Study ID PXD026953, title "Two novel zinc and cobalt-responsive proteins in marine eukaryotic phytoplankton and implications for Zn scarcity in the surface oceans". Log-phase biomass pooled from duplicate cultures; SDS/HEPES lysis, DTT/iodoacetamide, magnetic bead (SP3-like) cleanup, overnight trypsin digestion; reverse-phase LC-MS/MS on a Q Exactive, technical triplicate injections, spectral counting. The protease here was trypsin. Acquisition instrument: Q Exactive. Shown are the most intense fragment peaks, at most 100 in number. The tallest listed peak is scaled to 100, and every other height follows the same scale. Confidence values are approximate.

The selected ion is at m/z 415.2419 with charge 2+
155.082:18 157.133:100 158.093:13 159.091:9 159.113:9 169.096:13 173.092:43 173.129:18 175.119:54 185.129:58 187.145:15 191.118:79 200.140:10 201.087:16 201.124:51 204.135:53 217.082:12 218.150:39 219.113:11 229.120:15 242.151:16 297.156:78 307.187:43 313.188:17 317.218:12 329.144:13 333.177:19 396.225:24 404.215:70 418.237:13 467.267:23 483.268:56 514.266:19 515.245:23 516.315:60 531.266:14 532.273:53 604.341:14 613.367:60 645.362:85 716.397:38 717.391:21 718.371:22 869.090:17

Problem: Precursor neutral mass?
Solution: With 1.00728 as the proton mass, (m/z − 1.00728) × 2 = 828.469 Da.

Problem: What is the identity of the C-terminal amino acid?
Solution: K, lysine.

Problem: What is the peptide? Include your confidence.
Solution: LALQAEGK
Estimated confidence: high

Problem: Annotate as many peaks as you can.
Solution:
ion	m/z
y2	204.135
y3	333.177
y4	404.215
y5	532.273
y6	645.362
y7	716.397
b2	185.129
y5-H2O	514.266
y5-NH3	515.245
a2	157.133
internal-ALQ	313.188
internal-QAE	329.144

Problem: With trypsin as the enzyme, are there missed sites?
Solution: None were missed.

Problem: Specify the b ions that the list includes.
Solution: b2.

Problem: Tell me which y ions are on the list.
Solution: y2, y3, y4, y5, y6 and y7.

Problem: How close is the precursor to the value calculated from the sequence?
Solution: m/z (calc) = 415.2425; error = -1.5 ppm.